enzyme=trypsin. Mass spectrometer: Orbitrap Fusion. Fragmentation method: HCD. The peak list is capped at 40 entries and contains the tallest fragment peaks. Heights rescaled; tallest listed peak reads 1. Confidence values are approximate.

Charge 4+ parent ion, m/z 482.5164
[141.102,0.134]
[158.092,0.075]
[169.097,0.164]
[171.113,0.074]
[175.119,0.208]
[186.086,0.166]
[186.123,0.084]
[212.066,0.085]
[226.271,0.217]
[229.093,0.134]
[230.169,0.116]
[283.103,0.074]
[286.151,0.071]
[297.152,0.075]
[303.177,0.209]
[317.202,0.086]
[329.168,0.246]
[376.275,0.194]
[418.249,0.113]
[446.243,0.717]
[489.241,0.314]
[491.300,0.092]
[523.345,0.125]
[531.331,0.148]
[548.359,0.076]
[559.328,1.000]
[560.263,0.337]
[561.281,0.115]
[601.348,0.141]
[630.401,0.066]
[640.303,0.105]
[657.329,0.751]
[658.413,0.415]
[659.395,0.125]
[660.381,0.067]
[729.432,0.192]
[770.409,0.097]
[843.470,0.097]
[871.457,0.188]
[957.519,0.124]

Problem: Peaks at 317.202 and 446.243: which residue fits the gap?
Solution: It works out to 129.041, which fits glutamate (E) (residue mass 129.043).

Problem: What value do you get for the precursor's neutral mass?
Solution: Mass (neutral) 1926.036 Da, computed as (m/z − 1.00728) × 4.

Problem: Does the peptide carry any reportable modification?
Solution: Affirmative: a TMT 6/10/11-plex tag on the N-terminus.

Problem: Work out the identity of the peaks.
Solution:
175.119 y1 +R
303.177 y2 +Q
489.241 y4 +GE
657.329 y6 +PA
329.168 y6++
770.409 y7 +L
871.457 y8 +T
317.202 b1 +(tmt)-S
446.243 b2 +E
559.328 b3 +L
729.432 b5 +VA
843.470 b6 +N
957.519 b7 +N
158.092 y1-NH3
286.151 y2-NH3
640.303 y6-NH3
418.249 a2
531.331 a3
141.102 int PA-CO
169.097 int PA
171.113 int VA
186.086 int AN
229.093 int NN
230.169 tag ion

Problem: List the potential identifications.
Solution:
  (tmt)-SELVANNVTLPAGEQR - confident

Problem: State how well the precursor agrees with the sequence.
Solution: m/z (calc) = 482.5166; error = -0.4 ppm.

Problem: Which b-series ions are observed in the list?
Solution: b1, b2, b3, b5, b6 and b7.

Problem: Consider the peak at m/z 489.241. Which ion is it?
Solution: At m/z 489.241 the ion is y4, which denotes the last 4 residues (GEQR), charge 1+.